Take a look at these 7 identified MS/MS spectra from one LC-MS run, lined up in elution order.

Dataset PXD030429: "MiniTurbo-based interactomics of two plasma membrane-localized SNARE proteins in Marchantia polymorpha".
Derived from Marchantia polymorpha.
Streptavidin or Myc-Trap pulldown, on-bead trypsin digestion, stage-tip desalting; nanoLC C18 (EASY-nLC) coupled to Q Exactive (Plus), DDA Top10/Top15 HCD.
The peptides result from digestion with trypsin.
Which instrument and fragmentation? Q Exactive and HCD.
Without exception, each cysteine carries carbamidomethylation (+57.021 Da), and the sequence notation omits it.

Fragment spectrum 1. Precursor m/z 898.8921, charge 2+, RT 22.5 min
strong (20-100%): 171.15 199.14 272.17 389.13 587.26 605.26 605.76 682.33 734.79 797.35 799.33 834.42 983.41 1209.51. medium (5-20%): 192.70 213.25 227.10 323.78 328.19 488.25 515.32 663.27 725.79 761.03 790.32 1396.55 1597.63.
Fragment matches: {"y2 +PR": 272.17, "y4 +SE": 488.25, "y6 +GH": 682.33, "y7 +D": 797.35, "y9 +GE": 983.41, "y11 +PE": 1209.51, "y11 2+": 605.26, "y14 2+ +GSD": 734.79, "y15 +E": 1597.63, "y15 2+": 799.33, "b2 +VV": 199.14, "b3 +E": 328.19, "b6 +GSD": 587.26, "y14-H2O 2+": 725.79, "y15-H2O 2+": 790.32, "a2": 171.15, "internal-PE": 227.10, "internal-EGSD": 389.13, "y11 2+ 13C": 605.76}
First choice: VVEGSDPEGEDGHSEPR picked at isotope +1 [secure]
Calculated mass: 1794.7656 Da | Observed mass: 1795.770 Da (M+1 peak)

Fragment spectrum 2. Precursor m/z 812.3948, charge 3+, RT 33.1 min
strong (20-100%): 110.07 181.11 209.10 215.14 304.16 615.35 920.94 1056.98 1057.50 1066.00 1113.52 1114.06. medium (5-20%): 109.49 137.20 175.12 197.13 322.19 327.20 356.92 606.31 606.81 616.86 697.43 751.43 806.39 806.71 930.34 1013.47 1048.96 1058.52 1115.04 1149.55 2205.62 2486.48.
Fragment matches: {"y1 +R": 175.12, "y2 +E": 304.16, "y10 2+": 606.31, "y17 2+": 1013.47, "y18 2+ +S": 1056.98, "y19 2+ +L": 1113.52, "b2 +HA": 209.10, "b3 +L": 322.19, "b19 2+": 1066.00, "b19-NH3 2+": 1057.50, "a2": 181.11, "parent-NH3 3+": 806.39, "immonium H": 110.07, "y10 2+ 13C": 606.81}
First choice: HALSADNEQKEPPREEIADER picked at isotope +1 [probable]
Calculated mass: 2433.1520 Da | Observed mass: 2434.163 Da (M+1 peak)

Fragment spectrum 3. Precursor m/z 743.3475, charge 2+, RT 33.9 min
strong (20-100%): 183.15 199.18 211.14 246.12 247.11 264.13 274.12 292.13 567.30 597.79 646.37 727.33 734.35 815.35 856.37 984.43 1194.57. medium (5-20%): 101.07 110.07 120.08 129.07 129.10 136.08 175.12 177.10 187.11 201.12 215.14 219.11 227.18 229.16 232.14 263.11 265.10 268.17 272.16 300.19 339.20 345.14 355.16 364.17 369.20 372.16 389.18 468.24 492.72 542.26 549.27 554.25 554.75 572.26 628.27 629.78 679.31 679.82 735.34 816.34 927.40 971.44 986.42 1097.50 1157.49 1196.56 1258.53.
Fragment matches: {"y1 +R": 175.12, "y2 +G": 232.14, "y3 +H": 369.20, "y5 +PT": 567.30, "y6 +C": 727.33, "y6 2+": 364.17, "y7 +E": 856.37, "y8 +A": 927.40, "y9 +G": 984.43, "y9 2+": 492.72, "y10 2+ +I": 549.27, "y11 +P": 1194.57, "y11 2+": 597.79, "b2 +QY": 292.13, "b3 +P": 389.18, "y6-H2O 2+": 355.16, "b2-H2O": 274.12, "b3-NH3": 372.16, "b5-NH3": 542.26, "a1": 101.07, "a2": 264.13, "parent-H2O 2+": 734.35, "internal-GA": 129.07, "internal-PI-CO": 183.15, "internal-PI": 211.14, "internal-PIG": 268.17, "internal-PIGA": 339.20, "internal-PIGAE": 468.24, "immonium H": 110.07, "immonium Y": 136.08}
First choice: QYPIGAECPTHGR [secure]
Calculated mass: 1484.6830 Da | Observed mass: 1484.680 Da

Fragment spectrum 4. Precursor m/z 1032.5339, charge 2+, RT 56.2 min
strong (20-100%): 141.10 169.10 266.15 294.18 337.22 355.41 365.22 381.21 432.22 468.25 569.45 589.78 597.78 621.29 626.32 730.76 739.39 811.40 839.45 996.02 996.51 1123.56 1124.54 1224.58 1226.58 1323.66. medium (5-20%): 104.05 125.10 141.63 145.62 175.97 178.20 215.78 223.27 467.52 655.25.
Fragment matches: {"y4": 432.22, "y9": 811.40, "y13": 1123.56, "y14 +T": 1224.58, "y15 +V": 1323.66, "y22 2+": 996.02, "b2 +AP": 169.10, "b3 +P": 266.15, "b4 +V": 365.22, "b7 +SSS": 626.32, "b8 +I": 739.39, "a2": 141.10, "a4": 337.22, "internal-PPV": 294.18, "internal-PPVS": 381.21, "internal-PPVSS": 468.25, "y22 2+ 13C": 996.51}
First choice: APPVSSSIVTPTGGPGPGAGNNK picked at isotope +2 [probable]
Calculated mass: 2061.0491 Da | Observed mass: 2063.053 Da (M+2 peak)

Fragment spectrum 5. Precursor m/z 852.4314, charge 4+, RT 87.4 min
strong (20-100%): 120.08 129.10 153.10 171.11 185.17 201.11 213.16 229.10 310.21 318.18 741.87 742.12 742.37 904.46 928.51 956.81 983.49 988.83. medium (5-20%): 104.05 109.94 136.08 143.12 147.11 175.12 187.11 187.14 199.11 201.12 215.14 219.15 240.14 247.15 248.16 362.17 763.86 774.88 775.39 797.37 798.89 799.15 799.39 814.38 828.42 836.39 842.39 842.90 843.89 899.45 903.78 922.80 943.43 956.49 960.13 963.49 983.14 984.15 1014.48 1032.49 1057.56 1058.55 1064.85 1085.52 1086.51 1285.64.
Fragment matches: {"y1 +K": 147.11, "y2 +T": 248.16, "y7": 828.42, "y8 +D": 943.43, "y9 +A": 1014.48, "y10 +A": 1085.52, "y15 2+": 763.86, "y16 2+ +T": 814.38, "y18 2+ +GL": 899.45, "y19 2+ +K": 963.49, "y26 3+": 903.78, "y27 3+ +G": 922.80, "y28 3+ +T": 956.49, "y29 3+ +P": 988.83, "y30 3+ +M": 1032.49, "y31 3+ +P": 1064.85, "y31 4+": 798.89, "b2 +VL": 213.16, "b3 +P": 310.21, "y1-H2O": 129.10, "a2": 185.17, "immonium M": 104.05}
First choice: VLPMPTGPSLEDIEKGLTANANAAADHEQSVTK picked at isotope +2 [secure]
Calculated mass: 3403.6929 Da | Observed mass: 3405.696 Da (M+2 peak)

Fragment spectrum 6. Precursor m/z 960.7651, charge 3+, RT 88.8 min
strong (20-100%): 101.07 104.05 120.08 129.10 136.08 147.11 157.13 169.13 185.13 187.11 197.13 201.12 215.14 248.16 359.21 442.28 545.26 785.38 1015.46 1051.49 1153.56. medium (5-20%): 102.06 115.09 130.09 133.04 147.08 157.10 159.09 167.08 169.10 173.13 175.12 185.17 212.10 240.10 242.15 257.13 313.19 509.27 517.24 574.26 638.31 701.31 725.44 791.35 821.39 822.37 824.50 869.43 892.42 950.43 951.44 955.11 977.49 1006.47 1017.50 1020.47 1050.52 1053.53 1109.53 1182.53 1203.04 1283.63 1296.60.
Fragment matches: {"y1 +K": 147.11, "y2 +T": 248.16, "y4 +NF": 509.27, "y5 +E": 638.31, "y6 +F": 785.38, "y8 +TE": 1015.46, "y19 2+": 1203.04, "b7": 822.37, "b8 +Q": 950.43, "b9 +T": 1051.49, "b10 +M": 1182.53, "y1-H2O": 129.10, "y1-NH3": 130.09, "b9-H2O 2+": 517.24, "immonium Q": 101.07, "immonium E": 102.06, "immonium M": 104.05, "immonium F": 120.08, "immonium Y": 136.08, "immonium W": 159.09, "b8 13C": 951.44}
First choice: KSGEAWYQTMISDSDYTEFENFTK picked at isotope +3 [probable]
Calculated mass: 2876.2487 Da | Observed mass: 2879.273 Da (M+3 peak)

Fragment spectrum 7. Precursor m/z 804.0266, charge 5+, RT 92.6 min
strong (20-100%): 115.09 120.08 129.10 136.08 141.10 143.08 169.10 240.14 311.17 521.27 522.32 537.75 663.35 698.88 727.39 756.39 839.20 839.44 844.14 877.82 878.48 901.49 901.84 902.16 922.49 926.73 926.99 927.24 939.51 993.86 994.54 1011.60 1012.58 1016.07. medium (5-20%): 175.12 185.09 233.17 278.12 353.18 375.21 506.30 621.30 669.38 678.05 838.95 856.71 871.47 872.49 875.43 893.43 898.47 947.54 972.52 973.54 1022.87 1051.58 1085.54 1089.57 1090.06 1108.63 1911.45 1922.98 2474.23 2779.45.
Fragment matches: {"y1 +R": 175.12, "y9": 1011.60, "y9 2+": 506.30, "y17 2+": 947.54, "y18 2+ +H": 1016.07, "y19 2+ +A": 1051.58, "y23 3+": 844.14, "y24 3+ +T": 877.82, "y25 3+ +A": 901.49, "y26 3+ +N": 939.51, "y27 3+ +Y": 993.86, "y28 3+ +S": 1022.87, "b2 +AA": 143.08, "b3 +P": 240.14, "b4 +A": 311.17, "b8": 663.35, "y9-NH3": 994.54, "b38-H2O 2+": 1911.45, "a2": 115.09, "internal-APPS": 353.18, "internal-PAPPSA": 521.27, "immonium Y": 136.08}
First choice: AAPAPPSAPSTSYNATSEVLAHAIEIQEAKPEEAIAILR picked at isotope +2 [probable]
Calculated mass: 4013.0746 Da | Observed mass: 4015.097 Da (M+2 peak)